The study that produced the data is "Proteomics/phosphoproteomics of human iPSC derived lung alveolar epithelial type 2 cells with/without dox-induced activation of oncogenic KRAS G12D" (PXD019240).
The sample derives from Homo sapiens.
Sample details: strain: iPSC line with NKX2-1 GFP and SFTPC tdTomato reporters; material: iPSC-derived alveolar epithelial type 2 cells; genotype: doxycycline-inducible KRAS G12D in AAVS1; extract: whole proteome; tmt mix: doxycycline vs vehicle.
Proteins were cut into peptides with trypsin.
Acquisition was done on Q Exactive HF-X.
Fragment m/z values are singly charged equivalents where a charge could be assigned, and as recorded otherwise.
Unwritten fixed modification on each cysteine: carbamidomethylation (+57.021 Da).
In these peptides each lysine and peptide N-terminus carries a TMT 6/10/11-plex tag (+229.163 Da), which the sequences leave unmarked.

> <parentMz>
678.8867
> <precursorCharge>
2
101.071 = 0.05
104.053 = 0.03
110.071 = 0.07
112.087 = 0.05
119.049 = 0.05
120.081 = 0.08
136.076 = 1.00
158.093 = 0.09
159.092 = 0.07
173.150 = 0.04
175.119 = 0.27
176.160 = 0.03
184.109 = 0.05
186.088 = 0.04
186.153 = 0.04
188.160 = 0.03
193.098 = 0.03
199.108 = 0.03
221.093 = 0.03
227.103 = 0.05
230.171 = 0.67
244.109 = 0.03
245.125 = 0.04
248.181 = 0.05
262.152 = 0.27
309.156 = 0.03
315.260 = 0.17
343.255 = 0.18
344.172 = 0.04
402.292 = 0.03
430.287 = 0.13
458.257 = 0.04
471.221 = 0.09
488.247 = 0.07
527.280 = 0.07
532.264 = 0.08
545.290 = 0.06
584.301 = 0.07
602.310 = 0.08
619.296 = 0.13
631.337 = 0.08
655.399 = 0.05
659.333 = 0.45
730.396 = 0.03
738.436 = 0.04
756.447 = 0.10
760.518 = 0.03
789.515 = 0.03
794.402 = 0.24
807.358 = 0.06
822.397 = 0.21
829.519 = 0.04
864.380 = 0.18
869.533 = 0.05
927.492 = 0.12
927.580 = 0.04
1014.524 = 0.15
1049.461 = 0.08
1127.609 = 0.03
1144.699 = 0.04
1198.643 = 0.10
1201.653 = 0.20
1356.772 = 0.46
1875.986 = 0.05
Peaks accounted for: y1 at 175.119, y2 at 262.152, y4 at 488.247, y9 at 927.492, y10 at 1014.524, b1 at 343.255, b2 at 430.287, b5 at 655.399, b6 at 756.447, b7 at 869.533, y1-NH3 at 158.093, y2-NH3 at 245.125, y4-NH3 at 471.221, y5-NH3 at 584.301, b6-H2O at 738.436, a1 at 315.260, a2 at 402.292, precursor at 1356.772, imm. R-NH3 at 112.087, whole tag at 230.171
Shortlist:
1. ISPGATLPESR - 99%
Modifications: only the fixed ones | Bond coverage: 7 of 10 | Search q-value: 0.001 | Protein: RBBP8 N-terminal-like protein (RBBP8NL, Q8NC74) | Protein's organism: Homo sapiens